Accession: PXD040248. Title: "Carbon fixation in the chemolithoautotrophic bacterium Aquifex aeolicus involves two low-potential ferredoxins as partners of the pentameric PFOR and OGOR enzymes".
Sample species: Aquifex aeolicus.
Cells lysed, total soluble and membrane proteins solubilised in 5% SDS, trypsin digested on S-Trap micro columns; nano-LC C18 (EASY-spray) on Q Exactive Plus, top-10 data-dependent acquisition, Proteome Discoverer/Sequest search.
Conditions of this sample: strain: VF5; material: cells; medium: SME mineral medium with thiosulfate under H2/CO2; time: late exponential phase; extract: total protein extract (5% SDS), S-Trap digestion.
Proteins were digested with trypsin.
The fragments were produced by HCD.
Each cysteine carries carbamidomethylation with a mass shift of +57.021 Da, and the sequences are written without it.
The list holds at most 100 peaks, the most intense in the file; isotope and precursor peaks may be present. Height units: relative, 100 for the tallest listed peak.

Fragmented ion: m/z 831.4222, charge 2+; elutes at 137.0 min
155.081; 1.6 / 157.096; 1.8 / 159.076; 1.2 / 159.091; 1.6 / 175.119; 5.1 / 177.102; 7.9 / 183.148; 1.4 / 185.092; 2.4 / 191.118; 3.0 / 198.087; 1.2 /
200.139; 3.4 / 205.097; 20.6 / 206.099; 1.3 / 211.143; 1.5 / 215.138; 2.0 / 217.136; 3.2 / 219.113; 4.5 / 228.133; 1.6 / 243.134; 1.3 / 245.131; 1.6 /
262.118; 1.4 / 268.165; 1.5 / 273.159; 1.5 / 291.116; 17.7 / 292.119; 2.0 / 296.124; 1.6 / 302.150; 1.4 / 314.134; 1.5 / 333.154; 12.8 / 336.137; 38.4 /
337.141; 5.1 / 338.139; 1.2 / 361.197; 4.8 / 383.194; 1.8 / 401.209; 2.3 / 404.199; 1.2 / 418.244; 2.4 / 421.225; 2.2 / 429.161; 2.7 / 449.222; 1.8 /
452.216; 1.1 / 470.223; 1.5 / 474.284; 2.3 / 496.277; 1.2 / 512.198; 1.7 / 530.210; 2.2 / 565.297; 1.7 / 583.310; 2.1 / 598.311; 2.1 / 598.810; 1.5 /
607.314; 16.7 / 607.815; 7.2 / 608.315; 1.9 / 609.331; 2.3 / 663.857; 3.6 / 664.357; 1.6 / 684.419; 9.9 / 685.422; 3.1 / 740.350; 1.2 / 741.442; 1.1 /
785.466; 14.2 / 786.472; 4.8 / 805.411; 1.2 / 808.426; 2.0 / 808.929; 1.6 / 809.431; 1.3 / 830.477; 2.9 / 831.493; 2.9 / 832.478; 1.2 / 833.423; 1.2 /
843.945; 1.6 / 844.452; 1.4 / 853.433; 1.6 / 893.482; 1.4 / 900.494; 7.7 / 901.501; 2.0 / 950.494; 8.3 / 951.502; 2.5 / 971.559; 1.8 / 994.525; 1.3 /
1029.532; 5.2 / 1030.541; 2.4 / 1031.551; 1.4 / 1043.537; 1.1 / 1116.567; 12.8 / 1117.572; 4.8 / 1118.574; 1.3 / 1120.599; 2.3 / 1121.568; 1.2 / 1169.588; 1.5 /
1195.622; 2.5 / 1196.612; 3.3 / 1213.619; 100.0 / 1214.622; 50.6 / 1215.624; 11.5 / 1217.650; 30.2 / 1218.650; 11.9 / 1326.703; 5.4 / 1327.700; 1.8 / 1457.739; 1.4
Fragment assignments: 175.119 y1; 361.197 y2; 474.284 y3; 684.419 y5; 785.466 y6; 900.494 y7; 1029.532 y8; 1116.567 y9; 1213.619 y10; 607.314 y10++; 1326.703 y11; 663.857 y11++; 1457.739 y12; 205.097 b2; 336.137 b3; 449.222 b4; 598.311 y10-H2O++; 177.102 a2; 421.225 a4; 157.096 internal PS-CO; 183.148 internal LP-CO; 185.092 internal PS; 211.143 internal LP; 217.136 internal ML-CO; 245.131 internal ML; 296.124 internal PSE-H2O; 314.134 internal PSE; 429.161 internal PSED; 530.210 internal PSEDT; 159.091 imm(W); 206.099 b2 iso1; 337.141 b3 iso1; 598.810 y10-H2O++ iso1; 607.815 y10++ iso1; 608.315 y10++ iso2; 664.357 y11++ iso1; 685.422 y5 iso1; 786.472 y6 iso1; 901.501 y7 iso1; 1030.541 y8 iso1; 1031.551 y8 iso2; 1117.572 y9 iso1; 1118.574 y9 iso2; 1214.622 y10 iso1; 1215.624 y10 iso2; 1327.700 y11 iso1
Proposed peptide: GFMLPSEDTPIIWR
Confidence: high
Mods: none
Error: +0.9 ppm
Explained intensity: 70%
Backbone bonds with an ion: 11 of 13
Protein match: Iron-sulfur cluster carrier protein (mrp, O66946)
Residues: 189-202
Observed mass: 1660.830 Da
Peptide ends: one end was not made by the enzyme
Stretches of unproven order: G1-F2, P10-I11